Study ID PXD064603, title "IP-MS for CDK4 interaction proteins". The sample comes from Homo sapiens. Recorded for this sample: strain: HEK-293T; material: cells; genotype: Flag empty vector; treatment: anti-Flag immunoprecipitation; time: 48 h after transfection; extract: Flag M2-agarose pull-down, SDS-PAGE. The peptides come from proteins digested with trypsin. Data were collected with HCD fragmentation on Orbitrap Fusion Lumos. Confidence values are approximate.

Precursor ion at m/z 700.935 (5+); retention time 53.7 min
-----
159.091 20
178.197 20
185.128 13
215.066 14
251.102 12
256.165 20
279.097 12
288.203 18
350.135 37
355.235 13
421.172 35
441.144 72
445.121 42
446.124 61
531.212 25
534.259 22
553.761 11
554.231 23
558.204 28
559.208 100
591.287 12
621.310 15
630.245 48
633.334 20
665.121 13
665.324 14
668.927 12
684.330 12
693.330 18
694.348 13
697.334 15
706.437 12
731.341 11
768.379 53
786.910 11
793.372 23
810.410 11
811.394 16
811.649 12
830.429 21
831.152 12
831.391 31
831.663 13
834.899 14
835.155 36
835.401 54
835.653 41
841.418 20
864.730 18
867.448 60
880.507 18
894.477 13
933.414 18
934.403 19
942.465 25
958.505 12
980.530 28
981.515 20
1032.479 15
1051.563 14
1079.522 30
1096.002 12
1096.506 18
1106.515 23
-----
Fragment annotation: y2+ +LR = 288.203, y5+ +YNE = 694.348, y6+ +F = 841.418, y7+ +T = 942.465, y8+ +H = 1079.522, y16++ = 1096.002, y19+++ +TNW = 864.730, b6+ = 697.334, b7+ +I = 810.410, immonium W = 159.091, y16++ iso1 = 1096.506
Rank 1: YPIEHGIVTNWDDMEKIWH(cam)HTFYNELR
Reliability: less likely
Other candidates: YPIEHGIVTNWD(cam)DMEKIWHHTFYNELR, less likely; YPIEHGIVTNWDD(cam)MEKIWHHTFYNELR, less likely; YPIEHGIVTNWDDM(cam)EKIWHHTFYNELR, less likely